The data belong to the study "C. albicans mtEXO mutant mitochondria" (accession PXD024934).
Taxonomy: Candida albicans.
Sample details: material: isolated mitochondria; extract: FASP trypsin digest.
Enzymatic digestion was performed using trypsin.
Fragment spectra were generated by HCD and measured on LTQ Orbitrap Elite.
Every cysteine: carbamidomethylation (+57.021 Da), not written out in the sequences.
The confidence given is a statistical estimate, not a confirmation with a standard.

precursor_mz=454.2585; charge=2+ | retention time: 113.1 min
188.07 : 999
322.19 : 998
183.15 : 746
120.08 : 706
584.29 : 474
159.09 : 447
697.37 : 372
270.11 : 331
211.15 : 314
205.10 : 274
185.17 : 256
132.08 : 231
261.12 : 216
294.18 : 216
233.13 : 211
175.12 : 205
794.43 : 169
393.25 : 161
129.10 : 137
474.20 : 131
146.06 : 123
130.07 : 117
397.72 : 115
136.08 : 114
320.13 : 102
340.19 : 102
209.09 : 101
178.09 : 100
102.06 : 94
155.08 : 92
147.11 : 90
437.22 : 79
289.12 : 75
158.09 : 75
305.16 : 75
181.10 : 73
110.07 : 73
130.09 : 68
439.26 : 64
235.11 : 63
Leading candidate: LPIFDFR
Certainty: 0.99
PTMs: none | Formula: C45H66N10O10 | Monoisotopic mass: 906.4963 Da | Error: +6.7 ppm | Explained intensity: 46% | Protein: sphinganine-1-phosphate aldolase (CAALFM_C303680WA, A0A1D8PJQ9)
What each peak is: 175.12 (y1), 322.19 (y2), 437.22 (y3), 584.29 (y4), 697.37 (y5), 794.43 (y6), 397.72 (y6++), 211.15 (b2), 158.09 (y1-NH3), 305.16 (y2-NH3), 183.15 (a2), 120.08 (immonium F)